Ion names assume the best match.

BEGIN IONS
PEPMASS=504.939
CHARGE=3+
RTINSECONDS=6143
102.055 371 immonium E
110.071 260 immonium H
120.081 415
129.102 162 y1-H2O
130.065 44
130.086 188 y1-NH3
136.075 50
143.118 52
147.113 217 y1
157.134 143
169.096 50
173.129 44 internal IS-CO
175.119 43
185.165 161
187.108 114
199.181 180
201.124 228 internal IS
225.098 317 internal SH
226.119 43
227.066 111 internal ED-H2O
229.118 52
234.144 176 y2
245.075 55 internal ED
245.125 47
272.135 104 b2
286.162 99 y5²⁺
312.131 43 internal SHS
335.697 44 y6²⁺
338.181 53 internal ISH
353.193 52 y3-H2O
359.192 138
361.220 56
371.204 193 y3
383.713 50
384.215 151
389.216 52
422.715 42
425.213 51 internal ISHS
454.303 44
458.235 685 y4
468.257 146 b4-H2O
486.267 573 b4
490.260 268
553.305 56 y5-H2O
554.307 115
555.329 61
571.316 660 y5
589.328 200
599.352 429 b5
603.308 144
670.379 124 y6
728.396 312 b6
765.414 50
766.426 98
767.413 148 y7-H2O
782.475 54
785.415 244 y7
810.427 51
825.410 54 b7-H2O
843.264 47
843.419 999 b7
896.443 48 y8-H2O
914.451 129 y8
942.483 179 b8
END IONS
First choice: N(+0.98)RITLEDVISHSK
Chance of being right: 99%
Also possible: nothing close
Modified residues: deamidation on N1 | Calculated mass: 1511.7944 Da | Intensity explained: 71% | Taxon: Homo sapiens | Observed mass: 1511.795 Da | Order taken from the database: N1-R2, I3-T4

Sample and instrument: The sample was prepared from Homo sapiens. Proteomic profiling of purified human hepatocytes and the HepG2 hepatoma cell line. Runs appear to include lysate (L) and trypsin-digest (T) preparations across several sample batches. The sample: method: Q Exactive, LC-MS/MS. Protease used: trypsin. How were the ions fragmented? By HCD.